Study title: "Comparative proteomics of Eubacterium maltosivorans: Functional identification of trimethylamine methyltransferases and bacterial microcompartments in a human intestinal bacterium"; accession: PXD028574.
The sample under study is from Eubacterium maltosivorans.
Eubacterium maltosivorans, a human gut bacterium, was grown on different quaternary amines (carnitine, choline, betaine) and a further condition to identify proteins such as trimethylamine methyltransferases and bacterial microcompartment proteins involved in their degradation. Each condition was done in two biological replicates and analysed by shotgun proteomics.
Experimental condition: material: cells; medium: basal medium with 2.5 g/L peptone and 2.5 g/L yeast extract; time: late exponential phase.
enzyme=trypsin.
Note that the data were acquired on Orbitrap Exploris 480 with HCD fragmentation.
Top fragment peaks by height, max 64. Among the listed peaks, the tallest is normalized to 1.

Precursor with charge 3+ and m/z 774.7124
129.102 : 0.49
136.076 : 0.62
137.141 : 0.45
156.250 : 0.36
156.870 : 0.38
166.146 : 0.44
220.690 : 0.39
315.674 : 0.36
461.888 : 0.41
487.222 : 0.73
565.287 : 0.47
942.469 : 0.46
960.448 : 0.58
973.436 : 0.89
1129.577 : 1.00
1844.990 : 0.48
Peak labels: 973.436 [y9] | 487.222 [y9^2] | 960.448 [b9] | 129.102 [y1-H2O] | 942.469 [b9-H2O] | 136.076 [imm. Y]
Candidate: KSEAESISQILYPSDHGFEGK, low, 60%